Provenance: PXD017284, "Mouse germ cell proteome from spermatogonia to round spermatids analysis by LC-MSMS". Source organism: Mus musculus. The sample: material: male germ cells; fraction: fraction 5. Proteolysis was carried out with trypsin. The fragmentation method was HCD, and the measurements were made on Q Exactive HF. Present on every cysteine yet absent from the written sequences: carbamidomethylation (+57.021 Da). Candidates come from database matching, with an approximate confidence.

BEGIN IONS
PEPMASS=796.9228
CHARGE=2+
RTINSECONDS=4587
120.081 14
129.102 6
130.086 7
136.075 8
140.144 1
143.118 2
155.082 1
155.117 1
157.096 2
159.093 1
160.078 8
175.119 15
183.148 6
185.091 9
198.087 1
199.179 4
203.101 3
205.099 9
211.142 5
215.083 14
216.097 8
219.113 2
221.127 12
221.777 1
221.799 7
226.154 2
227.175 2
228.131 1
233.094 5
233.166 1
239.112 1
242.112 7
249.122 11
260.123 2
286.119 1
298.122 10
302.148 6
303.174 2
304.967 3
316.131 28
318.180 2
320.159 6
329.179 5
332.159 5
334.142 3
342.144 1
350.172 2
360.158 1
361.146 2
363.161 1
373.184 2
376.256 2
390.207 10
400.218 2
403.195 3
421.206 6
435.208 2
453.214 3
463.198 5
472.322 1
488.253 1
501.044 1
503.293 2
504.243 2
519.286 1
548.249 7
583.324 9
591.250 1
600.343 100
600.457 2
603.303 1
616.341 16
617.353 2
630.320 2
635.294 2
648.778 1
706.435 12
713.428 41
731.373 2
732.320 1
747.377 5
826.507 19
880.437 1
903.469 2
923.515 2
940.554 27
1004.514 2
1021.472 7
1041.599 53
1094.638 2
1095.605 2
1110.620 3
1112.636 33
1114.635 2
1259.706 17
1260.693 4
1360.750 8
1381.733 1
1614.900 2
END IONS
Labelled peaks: 175.119 (y1); 303.174 (y2); 390.207 (y3); 503.293 (y4); 600.343 (y5); 713.428 (y6); 826.507 (y7); 940.554 (y8); 1041.599 (y9); 1112.636 (y10); 1259.706 (y11); 1360.750 (y12); 233.094 (b2); 334.142 (b3); 373.184 (y3-NH3); 583.324 (y5-NH3); 923.515 (y8-NH3); 1094.638 (y10-H2O); 1095.605 (y10-NH3); 215.083 (b2-H2O); 316.131 (b3-H2O); 463.198 (b4-H2O); 205.099 (a2); 183.148 (LP-CO internal); 185.091 (TT-H2O internal); 198.087 (TN-H2O internal); 199.179 (LL-CO internal); 203.101 (TT internal); 211.142 (LP internal); 216.097 (TN internal); 219.113 (FA internal); 221.127 (TF-CO internal); 227.175 (LL internal); 228.131 (NL internal); 249.122 (TF internal); 302.148 (TFA-H2O internal); 320.159 (TFA internal); 329.179 (TNL internal); 400.218 (ATNL internal); 421.206 (TTFA internal); 120.081 (imm(F))
Proposed peptides:
- MTTFATNLLPLSQR [very high, 99%]
Formula: C70H117N19O21S | Calculated monoisotopic mass: 1591.8392 Da | Precursor mass error: -5.1 ppm | Matched intensity: 73% | Cleavages seen: 12 of 13 | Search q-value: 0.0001 | Source protein: Serine/threonine-protein kinase ATR (Atr, Q9JKK8) | Protein positions: 613-626 | Taxon: Mus musculus